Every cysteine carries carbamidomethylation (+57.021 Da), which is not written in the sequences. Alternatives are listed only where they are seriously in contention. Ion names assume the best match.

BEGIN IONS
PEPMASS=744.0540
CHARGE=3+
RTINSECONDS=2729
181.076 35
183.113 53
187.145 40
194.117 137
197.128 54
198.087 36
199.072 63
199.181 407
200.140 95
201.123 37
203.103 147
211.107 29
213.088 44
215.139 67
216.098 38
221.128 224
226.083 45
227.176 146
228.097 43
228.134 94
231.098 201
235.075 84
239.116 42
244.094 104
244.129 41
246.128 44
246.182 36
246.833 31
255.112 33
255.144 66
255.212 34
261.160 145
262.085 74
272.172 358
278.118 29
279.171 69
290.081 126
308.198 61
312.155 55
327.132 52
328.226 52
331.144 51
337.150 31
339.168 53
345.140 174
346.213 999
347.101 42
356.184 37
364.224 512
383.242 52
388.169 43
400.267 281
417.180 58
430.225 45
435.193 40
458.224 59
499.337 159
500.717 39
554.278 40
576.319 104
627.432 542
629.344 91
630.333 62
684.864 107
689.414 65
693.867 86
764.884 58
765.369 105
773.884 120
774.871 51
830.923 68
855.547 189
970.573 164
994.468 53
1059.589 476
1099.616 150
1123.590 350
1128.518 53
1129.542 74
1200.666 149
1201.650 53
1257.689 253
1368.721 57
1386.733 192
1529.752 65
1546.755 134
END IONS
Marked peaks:
199.181  a2
227.176  b2
255.144  y2-17
272.172  y2
327.132  internal-TEN-18
328.226  b3
345.140  internal-TEN
347.101  internal-CEG
383.242  y3-17
388.169  internal-NLC
400.267  y3
458.224  internal-LTEN
499.337  y4
554.278  b5-17
627.432  y5
629.344  y11^2+
684.864  y12-18^2+
693.867  y12^2+
764.884  y13-18^2+
765.369  y13-17^2+
773.884  y13^2+
855.547  y7
970.573  y8
1099.616  y9
1200.666  y10
1257.689  y11
1368.721  y12-18
1386.733  y12
1529.752  y13-17
1546.755  y13
Hits:
1. ILTENLCEGTEDLDKVKPR, 99%
Mods: only the fixed ones
Elemental formula: C94H160N26O34S
Monoisotopic mass: 2229.1311 Da
Intensity explained: 43%
Bonds covered: 13 of 18
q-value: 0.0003
Protein: Intermembrane lipid transfer protein VPS13C (VPS13C, Q709C8)
Taxon: Homo sapiens
Precursor neutral mass: 2229.140 Da

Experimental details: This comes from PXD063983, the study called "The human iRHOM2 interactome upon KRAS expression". Material from Homo sapiens was analysed. Enzyme used for proteolysis: trypsin. The instrument was Q Exactive, and the fragmentation method was HCD.